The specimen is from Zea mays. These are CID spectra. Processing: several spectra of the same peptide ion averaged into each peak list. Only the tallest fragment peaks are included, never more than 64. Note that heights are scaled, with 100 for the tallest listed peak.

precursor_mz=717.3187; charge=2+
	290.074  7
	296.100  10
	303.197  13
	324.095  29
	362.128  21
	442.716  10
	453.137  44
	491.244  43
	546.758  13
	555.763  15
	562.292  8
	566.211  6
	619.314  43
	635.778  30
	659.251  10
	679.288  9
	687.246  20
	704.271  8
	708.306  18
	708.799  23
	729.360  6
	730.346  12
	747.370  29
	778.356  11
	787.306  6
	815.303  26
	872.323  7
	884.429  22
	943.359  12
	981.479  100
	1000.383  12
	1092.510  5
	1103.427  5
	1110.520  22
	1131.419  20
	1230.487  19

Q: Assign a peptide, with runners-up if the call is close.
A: YC(cam)EPHQGAGMVGK [99%]

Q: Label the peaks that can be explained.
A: 981.479 y10, 453.137 b3, 491.244 y10 2+, 619.314 y7, 635.778 y12 2+, 324.095 b2, 747.370 y8, 815.303 b6, 708.799 precursor-NH3 2+, 884.429 y9, 1110.520 y11, 687.246 b5, 1131.419 b10, 1230.487 b11, 708.306 precursor-H2O 2+, 555.763 y11 2+, 546.758 y11-H2O 2+, 303.197 y3, 730.346 y8-NH3, 943.359 b8, 1000.383 b9, 442.716 y9 2+, 296.100 a2, 659.251 a5, 562.292 y6, 872.323 b7, 290.074 C(cam)E internal, 566.211 b10 2+, 787.306 a6, 1103.427 a10, 1092.510 y11-H2O

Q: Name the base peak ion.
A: The m/z 981.479 peak is y10, meaning the last 10 residues (PHQGAGMVGK), charge 1+.

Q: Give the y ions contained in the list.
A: y3, y6, y7, y8, y9, y10, y11 and y12.

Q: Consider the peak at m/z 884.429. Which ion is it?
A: You are looking at y9 at m/z 884.429, which corresponds to the last 9 residues (HQGAGMVGK), charge 1+.

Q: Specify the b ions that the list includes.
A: b2, b3, b5, b6, b7, b8, b9, b10 and b11.